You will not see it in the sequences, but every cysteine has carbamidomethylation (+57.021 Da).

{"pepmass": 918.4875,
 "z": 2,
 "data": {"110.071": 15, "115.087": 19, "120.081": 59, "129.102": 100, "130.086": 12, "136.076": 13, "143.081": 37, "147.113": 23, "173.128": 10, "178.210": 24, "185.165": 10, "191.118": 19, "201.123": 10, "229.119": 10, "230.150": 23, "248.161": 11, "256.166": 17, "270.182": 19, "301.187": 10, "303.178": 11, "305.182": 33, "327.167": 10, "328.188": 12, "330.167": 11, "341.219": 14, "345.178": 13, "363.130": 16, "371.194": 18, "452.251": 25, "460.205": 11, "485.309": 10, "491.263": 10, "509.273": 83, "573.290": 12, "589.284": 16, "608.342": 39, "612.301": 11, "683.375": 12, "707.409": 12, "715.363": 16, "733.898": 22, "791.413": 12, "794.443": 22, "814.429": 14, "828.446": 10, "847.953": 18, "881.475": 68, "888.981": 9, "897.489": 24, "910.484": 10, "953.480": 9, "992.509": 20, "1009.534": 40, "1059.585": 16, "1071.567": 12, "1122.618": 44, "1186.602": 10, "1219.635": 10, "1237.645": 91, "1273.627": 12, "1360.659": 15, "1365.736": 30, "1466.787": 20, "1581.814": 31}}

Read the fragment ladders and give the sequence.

Neutral mass 1834.960 Da (precursor m/z 918.4875, 2+).

y-ion ladder, read starting at the C-terminus, from H2O plus a proton (19.018):
y1 147.113: +128.095 = K
y2 248.161: +101.048 = T
y3 305.182: +57.021 = G
y4 452.251: +147.069 = F
y5 509.273: +57.022 = G
y6 608.342: +99.069 = V
y7 707.409: +99.067 = V
y8 794.443: +87.034 = S
y9 881.475: +87.032 = S
y10 1009.534: +128.059 = Q
y11 1122.618: +113.084 = L/I
y12 1237.645: +115.027 = D
y13 1365.736: +128.091 = K
y14 1466.787: +101.051 = T
y15 1581.814: +115.027 = D
Beyond the last y ion, up to the whole peptide (MH+): 254.15 = residues not identified by this step

What the steps support is [gap 254.15]DTKDLQSSVVGFGTK; they leave the rest open. L stands for leucine or isoleucine, which have the same mass.

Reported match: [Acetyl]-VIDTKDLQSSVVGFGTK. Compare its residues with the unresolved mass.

Gap 254.15 -> [Acetyl]-VI (254.163)
Whole peptide: calculated 1834.968 Da, measured 1834.960.

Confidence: high, 99%
Peaks accounted for: 120.081 -> F immonium, 129.102 -> y1-H2O, 130.086 -> y1-NH3, 147.113 -> y1, 201.123 -> int. ID-CO, 229.119 -> int. ID, 230.150 -> y2-H2O, 248.161 -> y2, 256.166 -> int. VVG, 305.182 -> y3, 327.167 -> int. DTK-H2O, 330.167 -> int. IDT, 345.178 -> int. DTK, 452.251 -> y4, 460.205 -> int. DTKD, 491.263 -> y5-H2O, 509.273 -> y5, 608.342 -> y6, 683.375 -> y13^2, 707.409 -> y7, 733.898 -> y14^2, 791.413 -> y15^2, 794.443 -> y8, 847.953 -> y16^2, 881.475 -> y9, 992.509 -> y10-NH3, 1009.534 -> y10, 1122.618 -> y11, 1219.635 -> y12-H2O, 1237.645 -> y12, 1365.736 -> y13, 1466.787 -> y14, 1581.814 -> y15